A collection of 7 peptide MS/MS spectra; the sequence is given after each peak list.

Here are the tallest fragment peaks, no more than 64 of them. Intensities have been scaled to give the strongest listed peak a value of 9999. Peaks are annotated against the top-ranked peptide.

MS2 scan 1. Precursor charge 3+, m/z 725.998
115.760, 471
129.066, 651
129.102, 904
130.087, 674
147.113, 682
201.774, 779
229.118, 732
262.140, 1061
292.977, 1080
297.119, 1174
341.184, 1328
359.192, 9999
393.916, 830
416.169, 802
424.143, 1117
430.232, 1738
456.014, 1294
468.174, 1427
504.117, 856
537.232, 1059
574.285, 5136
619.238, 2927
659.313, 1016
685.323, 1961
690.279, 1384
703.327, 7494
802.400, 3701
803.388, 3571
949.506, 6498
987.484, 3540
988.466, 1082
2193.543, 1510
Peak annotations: y1 +K (147.11), y2 +D (262.14), y3 +P (359.19), y4 +A (430.23), y6 +GS (574.29), y7 +E (703.33), y8 +V (802.40), y10 +GQ (987.48), b6 (619.24), b7 +A (690.28), y1-H2O (129.10), y1-NH3 (130.09), y3-H2O (341.18), y7-H2O (685.32), int GA (129.07), int VE (229.12)
Peptide: GDM(+15.99)GELALEGAEGQVEGSAPDK
Confidence: probable, 90%
Alternative assignments: none found
Precursor neutral mass: 2174.972 Da

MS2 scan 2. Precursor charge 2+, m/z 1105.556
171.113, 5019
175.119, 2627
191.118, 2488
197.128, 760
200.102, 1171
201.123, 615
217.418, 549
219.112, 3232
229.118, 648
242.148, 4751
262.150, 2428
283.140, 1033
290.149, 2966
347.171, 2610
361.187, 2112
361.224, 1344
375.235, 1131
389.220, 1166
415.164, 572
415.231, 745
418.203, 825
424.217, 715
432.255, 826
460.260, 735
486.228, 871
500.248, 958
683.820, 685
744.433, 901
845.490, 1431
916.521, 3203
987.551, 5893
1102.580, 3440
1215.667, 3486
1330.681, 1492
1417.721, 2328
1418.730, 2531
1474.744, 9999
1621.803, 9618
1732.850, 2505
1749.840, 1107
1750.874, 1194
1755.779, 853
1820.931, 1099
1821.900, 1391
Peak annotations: y1 +R (175.12), y2 +S (262.15), y3 +L (375.24), y6 +QQL (744.43), y7 +T (845.49), y8 +A (916.52), y9 +A (987.55), y10 +D (1102.58), y11 +L (1215.67), y12 +D (1330.68), y13 +S (1417.72), y14 +G (1474.74), y15 +F (1621.80), y16 +Q(+0.98) (1750.87), y17 +A (1821.90), b2 +VA (171.11), b3 +A (242.15), b4 +F (389.22), b5 +A (460.26), y16-H2O (1732.85), a4 (361.22), int AF-CO (191.12), int LS (201.12), int AF (219.11), int DL (229.12), int AAF (290.15), int AAFA (361.19), y13 13C (1418.73)
Peptide: VAAFAQ(+0.98)FGSDLDAATQQLLSR
Confidence: secure, 98%
Alternative assignments: none found
Precursor neutral mass: 2209.097 Da

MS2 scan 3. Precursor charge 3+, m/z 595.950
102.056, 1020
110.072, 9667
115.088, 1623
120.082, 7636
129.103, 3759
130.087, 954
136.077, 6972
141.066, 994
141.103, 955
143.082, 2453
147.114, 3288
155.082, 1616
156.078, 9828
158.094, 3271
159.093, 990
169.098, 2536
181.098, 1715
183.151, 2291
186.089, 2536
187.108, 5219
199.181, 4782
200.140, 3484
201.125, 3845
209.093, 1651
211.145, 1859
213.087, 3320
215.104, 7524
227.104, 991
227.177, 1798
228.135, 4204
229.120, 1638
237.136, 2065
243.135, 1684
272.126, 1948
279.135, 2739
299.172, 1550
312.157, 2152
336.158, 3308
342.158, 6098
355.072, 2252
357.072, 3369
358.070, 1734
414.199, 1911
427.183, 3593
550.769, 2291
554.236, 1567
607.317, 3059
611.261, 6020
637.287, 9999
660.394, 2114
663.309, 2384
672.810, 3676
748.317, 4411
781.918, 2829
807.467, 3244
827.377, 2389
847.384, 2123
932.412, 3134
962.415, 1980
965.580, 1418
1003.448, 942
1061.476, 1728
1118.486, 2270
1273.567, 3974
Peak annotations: y1 +H (156.08), y2 +W (342.16), y4 +PD (554.24), y5 +G (611.26), y6 +H (748.32), y7 +V (847.38), y8 +D (962.42), y9 +V (1061.48), y11 +PD (1273.57), y11^2+ (637.29), y12^2+ +A (672.81), b2 +VD (215.10), a2 (187.11), int INA (299.17), int PDV (312.16), int DINA (414.20), int PDVD (427.18), int PDVDVH (663.31), imm. H (110.07), imm. W (159.09)
Peptide: VDINAPDVDVHGPDWH
Confidence: secure, 99%
Alternative assignments: none found
Precursor neutral mass: 1784.828 Da

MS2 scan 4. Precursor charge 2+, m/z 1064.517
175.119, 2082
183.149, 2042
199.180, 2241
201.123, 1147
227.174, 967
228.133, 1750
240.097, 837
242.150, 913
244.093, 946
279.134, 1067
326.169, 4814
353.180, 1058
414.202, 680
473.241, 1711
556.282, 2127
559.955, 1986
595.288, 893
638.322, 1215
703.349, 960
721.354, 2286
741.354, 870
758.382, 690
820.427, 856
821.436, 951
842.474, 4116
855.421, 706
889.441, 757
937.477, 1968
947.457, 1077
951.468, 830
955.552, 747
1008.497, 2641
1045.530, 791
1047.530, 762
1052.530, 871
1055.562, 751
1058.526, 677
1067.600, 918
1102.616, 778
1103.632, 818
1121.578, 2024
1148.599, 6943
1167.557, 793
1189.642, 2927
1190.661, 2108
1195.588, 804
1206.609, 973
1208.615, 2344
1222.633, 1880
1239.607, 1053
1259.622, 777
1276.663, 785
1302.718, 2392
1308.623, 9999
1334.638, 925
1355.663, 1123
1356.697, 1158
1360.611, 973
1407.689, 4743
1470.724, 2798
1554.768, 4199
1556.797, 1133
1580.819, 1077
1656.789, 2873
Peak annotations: y1 +R (175.12), y5 (595.29), y7 +II (821.44), y10 +PTE (1148.60), y11 +C(+57.02) (1308.62), y12 +V (1407.69), y13 +F (1554.77), b3 +PLD (326.17), b4 +F (473.24), b6 +TF (721.35), b7 +V (820.43), b5-H2O (556.28), b6-H2O (703.35), a2 (183.15), int II-CO (199.18), int II (227.17)
Peptide: PLDFTFVC(+57.02)PTEIIAFSN(+0.98)R
Confidence: probable, 90%
Alternative assignments: none found
Precursor neutral mass: 2127.019 Da

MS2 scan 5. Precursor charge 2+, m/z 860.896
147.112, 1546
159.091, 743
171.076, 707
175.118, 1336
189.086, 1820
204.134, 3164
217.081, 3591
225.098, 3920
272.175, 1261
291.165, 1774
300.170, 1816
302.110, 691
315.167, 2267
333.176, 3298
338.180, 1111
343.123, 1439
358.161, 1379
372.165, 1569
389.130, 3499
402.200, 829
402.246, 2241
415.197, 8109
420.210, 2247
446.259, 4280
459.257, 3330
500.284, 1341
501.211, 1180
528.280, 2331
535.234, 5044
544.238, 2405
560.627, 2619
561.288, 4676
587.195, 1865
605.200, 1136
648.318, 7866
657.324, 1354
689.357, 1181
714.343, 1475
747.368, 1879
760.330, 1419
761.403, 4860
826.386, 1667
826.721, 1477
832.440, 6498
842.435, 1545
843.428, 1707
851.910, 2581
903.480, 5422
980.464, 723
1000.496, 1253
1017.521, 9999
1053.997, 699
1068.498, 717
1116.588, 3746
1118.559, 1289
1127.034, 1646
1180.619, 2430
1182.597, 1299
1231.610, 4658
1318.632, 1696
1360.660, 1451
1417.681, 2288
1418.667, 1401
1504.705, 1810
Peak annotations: y1 +K (147.11), y2 +G (204.13), y3 +S (291.17), y4 +E (420.21), y5 +D (535.23), y6 +L (648.32), y7 +I (761.40), y8 +A (832.44), y9 +A (903.48), y10 +N (1017.52), y11 +V (1116.59), y12 +D (1231.61), y13 +E (1360.66), y14 +G (1417.68), y15 +S (1504.71), b2 +SE (217.08), b6 (605.20), y4-H2O (402.20), y10-NH3 (1000.50), b4-H2O (343.12), b6-H2O (587.20), a2 (189.09), int LDE (358.16), int SGED (389.13)
Peptide: SESGEDVNAAILDESGK
Confidence: secure, 99%
Alternative assignments: none found
Precursor neutral mass: 1719.777 Da

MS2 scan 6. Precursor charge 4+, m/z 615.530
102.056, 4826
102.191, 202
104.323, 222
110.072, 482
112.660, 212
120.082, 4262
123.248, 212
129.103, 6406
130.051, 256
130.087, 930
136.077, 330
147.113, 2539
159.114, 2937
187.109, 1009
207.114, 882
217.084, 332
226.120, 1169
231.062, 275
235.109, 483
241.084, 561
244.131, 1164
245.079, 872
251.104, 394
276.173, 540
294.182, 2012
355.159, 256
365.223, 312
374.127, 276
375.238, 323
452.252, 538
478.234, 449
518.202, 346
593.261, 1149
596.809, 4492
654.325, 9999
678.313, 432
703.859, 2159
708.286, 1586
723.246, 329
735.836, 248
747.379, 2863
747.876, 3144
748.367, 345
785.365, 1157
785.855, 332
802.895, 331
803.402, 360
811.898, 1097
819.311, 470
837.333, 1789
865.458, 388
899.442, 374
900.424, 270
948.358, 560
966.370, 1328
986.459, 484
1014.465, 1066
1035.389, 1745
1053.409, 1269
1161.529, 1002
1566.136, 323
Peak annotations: y1 +K (147.11), y2 +F (294.18), y3 +A (365.22), y4 +S (452.25), y9 (865.46), y12^2+ +GNR (596.81), y13^2+ +D (654.33), y14^2+ +V (703.86), y15^2+ +S (747.38), y16^2+ +E (811.90), b2 +DK (244.13), b4 +SF (478.23), b5 +D (593.26), b6 +D (708.29), b7 +E (837.33), b8 +E (966.37), b9 +S (1053.41), y1-H2O (129.10), y1-NH3 (130.09), y2-H2O (276.17), y16-H2O^2+ (802.90), b2-H2O (226.12), b7-H2O (819.31), b8-H2O (948.36), b9-H2O (1035.39), b9-H2O^2+ (518.20), int SV-CO (159.11), int SV (187.11), int SF-CO (207.11), int ES (217.08), int DD (231.06), int SF (235.11), int DE (245.08), imm. E (102.06), imm. F (120.08), y15^2+ 13C (747.88), y16-H2O^2+ 13C (803.40)
Peptide: DKSFDDEESVDGNRPSSAASAFK
Confidence: secure, 99%
Alternative assignments: none found
Precursor neutral mass: 2458.091 Da

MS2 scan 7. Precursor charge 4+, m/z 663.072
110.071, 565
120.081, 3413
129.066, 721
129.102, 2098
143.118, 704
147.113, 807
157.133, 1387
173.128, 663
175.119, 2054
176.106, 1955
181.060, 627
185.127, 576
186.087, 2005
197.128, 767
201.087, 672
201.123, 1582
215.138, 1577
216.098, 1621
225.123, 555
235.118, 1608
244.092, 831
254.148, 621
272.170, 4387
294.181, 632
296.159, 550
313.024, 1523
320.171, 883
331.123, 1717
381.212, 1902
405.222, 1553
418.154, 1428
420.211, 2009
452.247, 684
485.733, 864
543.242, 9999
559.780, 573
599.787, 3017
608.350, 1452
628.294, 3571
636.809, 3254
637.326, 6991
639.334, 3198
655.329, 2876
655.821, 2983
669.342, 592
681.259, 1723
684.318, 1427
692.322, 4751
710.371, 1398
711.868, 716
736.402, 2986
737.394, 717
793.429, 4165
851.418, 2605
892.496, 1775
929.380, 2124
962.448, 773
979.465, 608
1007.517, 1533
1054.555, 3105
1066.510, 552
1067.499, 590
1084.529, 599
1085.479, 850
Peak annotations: y1 +K (147.11), y2 +F (294.18), y3 +S (381.21), y4 +A (452.25), y6 +GQ (637.33), y7 +V (736.40), y8 +D (851.42), y10 +SQ (1066.51), b3 +RFT (405.22), b5 +PH (639.33), b5^2+ (320.17), b6 +A (710.37), b7^2+ +E (420.21), b8^2+ +M (485.73), b9 +D (1085.48), b9^2+ (543.24), b10^2+ +L (599.79), b11^2+ +G (628.29), b12^2+ +Q (692.32), y1-H2O (129.10), y9-NH3 (962.45), int LS-CO (173.13), int GQ (186.09), int AE (201.09), int LS (201.12), int SQ (216.10), int PH (235.12), int QD (244.09), int SQD (331.12), int SSQD (418.15), int PHAEMD (681.26), imm. H (110.07), imm. F (120.08)
Peptide: RFTPHAEMDLGQLSSQDVGQASFK
Confidence: secure, 99%
Alternative assignments: none found
Precursor neutral mass: 2648.259 Da

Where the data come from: The sample analysed here came from Homo sapiens. Fragmentation mode: HCD.